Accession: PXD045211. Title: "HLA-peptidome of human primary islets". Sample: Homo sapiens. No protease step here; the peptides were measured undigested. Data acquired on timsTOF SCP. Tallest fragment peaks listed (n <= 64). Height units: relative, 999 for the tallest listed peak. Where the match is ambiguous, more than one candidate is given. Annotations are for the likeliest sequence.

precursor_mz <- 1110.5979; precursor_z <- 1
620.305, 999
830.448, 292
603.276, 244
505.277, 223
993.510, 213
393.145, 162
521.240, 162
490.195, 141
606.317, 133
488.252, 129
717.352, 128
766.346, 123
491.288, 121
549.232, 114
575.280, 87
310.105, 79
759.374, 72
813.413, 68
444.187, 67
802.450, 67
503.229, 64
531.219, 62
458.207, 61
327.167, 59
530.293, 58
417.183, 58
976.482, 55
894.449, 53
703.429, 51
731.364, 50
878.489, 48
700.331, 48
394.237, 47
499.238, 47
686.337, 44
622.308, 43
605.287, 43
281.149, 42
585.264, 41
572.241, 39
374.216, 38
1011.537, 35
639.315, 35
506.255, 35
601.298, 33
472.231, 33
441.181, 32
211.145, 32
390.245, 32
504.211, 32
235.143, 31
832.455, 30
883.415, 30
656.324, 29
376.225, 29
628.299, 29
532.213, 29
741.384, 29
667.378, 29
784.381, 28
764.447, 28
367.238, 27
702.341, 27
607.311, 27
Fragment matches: PI internal = 211.145 | y2+ = 281.149 | y3-H2O+ = 376.225 | YND internal = 393.145 | y3+ = 394.237 | b4-NH3+ = 488.252 | YNDP internal = 490.195 | y4+ = 491.288 | b4+ = 505.277 | KYND internal = 521.240 | b5-NH3+ = 603.276 | y5+ = 606.317 | y5+ isotope = 607.311 | b5+ = 620.305 | b6-NH3+ = 700.331 | y6-H2O+ = 702.341 | b6+ = 717.352 | a7+ = 802.450 | b7-NH3+ = 813.413 | b7+ = 830.448 | y7+ = 883.415 | b8-NH3+ = 976.482 | b8+ = 993.510 | y8+ = 1011.537
Leading candidate: VKYNDPIYV
Estimated confidence: 0.99
Not ruled out: n/a
Calculated monoisotopic mass: 1109.5757 Da
Cleavages seen: 7 of 8
Precursor neutral mass: 1109.591 Da
Order not shown by the fragments: Y3-N4